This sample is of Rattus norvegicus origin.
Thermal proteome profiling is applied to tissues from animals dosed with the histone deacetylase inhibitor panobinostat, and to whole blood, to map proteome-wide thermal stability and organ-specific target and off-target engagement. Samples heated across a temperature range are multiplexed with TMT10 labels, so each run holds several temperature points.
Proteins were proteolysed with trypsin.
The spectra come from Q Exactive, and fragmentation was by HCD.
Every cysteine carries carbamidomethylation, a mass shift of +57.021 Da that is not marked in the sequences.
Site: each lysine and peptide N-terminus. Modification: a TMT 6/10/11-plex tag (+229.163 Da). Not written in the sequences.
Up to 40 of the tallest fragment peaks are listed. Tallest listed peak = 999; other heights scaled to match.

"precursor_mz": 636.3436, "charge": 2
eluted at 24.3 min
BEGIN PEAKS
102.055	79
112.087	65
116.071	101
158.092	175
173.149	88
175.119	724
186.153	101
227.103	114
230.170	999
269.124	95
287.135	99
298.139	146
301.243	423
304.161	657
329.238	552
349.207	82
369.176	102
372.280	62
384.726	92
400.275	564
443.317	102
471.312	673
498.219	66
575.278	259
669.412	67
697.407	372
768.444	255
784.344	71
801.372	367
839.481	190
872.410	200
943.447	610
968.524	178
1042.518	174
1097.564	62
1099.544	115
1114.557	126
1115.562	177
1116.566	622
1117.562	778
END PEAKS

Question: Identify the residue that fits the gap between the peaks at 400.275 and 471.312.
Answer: Gap 71.037: alanine (A), residue mass 71.037.

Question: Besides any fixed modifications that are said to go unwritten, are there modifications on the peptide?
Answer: The answer is no.

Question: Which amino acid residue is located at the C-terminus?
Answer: The residue is arginine (R).

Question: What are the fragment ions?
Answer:
y1 +R	175.12
y2 +E	304.16
y5 +AAE	575.28
y7 +PE	801.37
y8 +A	872.41
y9 +A	943.45
b1 +V	329.24
b2 +A	400.28
b3 +A	471.31
b5 +PE	697.41
b6 +A	768.44
b7 +A	839.48
b8 +E	968.52
b9 +E	1097.56
y1-17	158.09
y2-17	287.14
y7-17	784.34
a1	301.24
a2	372.28
a3	443.32
a5	669.41
int PE	227.10
int APE	298.14
int AAPE	369.18
int PEAAE	498.22
E immonium	102.06
R-17 immonium	112.09
whole tag	230.17

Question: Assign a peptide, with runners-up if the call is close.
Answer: VAAPEAAEER - 99%

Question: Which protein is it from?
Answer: Eukaryotic translation initiation factor 3 subunit B (Eif3b, Q4G061), residues 7 to 16.

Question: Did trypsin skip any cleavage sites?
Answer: The peptide contains none.

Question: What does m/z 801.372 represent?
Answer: Ion y7 is the peak at m/z 801.372: the last 7 residues (PEAAEER), charge 1+.